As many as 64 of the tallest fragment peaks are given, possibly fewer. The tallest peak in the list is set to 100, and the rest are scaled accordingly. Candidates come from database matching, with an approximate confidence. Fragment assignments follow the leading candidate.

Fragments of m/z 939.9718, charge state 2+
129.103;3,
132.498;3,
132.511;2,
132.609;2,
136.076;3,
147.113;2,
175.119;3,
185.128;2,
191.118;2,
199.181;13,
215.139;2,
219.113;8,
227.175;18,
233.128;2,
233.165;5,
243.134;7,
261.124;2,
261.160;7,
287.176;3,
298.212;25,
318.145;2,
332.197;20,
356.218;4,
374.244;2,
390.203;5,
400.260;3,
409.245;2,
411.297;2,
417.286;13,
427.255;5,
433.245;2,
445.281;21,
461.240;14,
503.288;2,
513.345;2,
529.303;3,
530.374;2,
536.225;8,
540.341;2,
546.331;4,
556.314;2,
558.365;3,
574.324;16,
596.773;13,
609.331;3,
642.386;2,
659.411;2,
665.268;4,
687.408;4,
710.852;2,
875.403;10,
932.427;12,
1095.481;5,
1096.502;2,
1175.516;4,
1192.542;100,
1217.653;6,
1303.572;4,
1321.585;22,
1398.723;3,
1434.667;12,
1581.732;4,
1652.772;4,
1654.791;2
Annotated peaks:
| m/z | ion |
|---|---|
| 175.119 | y1 |
| 536.225 | y4 |
| 665.268 | y5 |
| 875.403 | y7 |
| 932.427 | y8 |
| 1095.481 | y9 |
| 1192.542 | y10 |
| 596.773 | y10++ |
| 1321.585 | y11 |
| 1434.667 | y12 |
| 1581.732 | y13 |
| 1652.772 | y14 |
| 227.175 | b2 |
| 298.212 | b3 |
| 445.281 | b4 |
| 558.365 | b5 |
| 687.408 | b6 |
| 1175.516 | y10-NH3 |
| 1303.572 | y11-H2O |
| 199.181 | a2 |
| 417.286 | a4 |
| 530.374 | a5 |
| 659.411 | a6 |
| 185.128 | int. IA |
| 191.118 | int. AF-CO |
| 215.139 | int. LE-CO |
| 219.113 | int. AF |
| 233.128 | int. PY-CO |
| 233.165 | int. FL-CO |
| 243.134 | int. LE |
| 261.124 | int. PY |
| 261.160 | int. FL |
| 318.145 | int. PYG |
| 332.197 | int. IAF |
| 390.203 | int. FLE |
| 461.240 | int. AFLE |
| 136.076 | Y immonium |
Ranking:
- IIAFLEPYGPIESC[Carbamidomethyl]NR 99%
Formula: C85H131N21O25S
Theoretical neutral mass: 1877.9346 Da
Explained intensity: 82%
Backbone bonds with an ion: 11 of 15
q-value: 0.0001
Order not shown by the fragments: P10-I11, S13-N15

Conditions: Sample from Psylliodes chrysocephalus. Sample details: material: whole body, adult females (pool of 4). Protein cleavage by trypsin. Mass spectrometer: Q Exactive. Fragmentation method: HCD.